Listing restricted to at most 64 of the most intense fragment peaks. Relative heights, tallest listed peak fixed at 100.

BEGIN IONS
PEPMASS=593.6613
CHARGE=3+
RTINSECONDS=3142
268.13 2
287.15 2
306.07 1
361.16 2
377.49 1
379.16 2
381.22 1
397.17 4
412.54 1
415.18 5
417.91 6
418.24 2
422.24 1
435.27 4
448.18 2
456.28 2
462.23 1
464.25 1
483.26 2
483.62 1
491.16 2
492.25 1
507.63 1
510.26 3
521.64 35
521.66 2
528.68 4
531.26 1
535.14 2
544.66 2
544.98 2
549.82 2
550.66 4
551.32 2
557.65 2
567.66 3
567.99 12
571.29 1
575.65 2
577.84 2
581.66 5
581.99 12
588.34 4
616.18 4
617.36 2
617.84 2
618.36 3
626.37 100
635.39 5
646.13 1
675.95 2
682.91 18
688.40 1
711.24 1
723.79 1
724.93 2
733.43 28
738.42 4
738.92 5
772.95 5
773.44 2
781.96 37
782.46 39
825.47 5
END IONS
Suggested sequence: [Acetyl]-SSPTIPSRLYSLLFR (0.90)
PTMs: acetylation on the N-terminus
Calculated mass: 1777.9727 Da
Intensity explained: 71%
Cleavages seen: 8 of 14
Organism: Mus musculus
Peak assignments: 626.37 [y10^2] | 782.46 [y13^2 M+1] | 781.96 [y13^2] | 521.64 [y13^3] | 733.43 [y12^2] | 682.91 [y11^2] | 635.39 [y5] | 415.18 [b4] | 825.47 [y14^2] | 772.95 [y13-H2O^2] | 550.66 [y14^3] | 397.17 [b4-H2O] | 435.27 [y3] | 618.36 [y5-NH3] | 577.84 [y9^2] | 773.44 [y13-NH3^2] | 617.36 [y10-H2O^2] | 418.24 [y3-NH3]

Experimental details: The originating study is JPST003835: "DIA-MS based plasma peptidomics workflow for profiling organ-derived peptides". Organism of origin: Mus musculus. Digestion: none; peptides measured without protease treatment. Mass spectrometer used: timsTOF HT.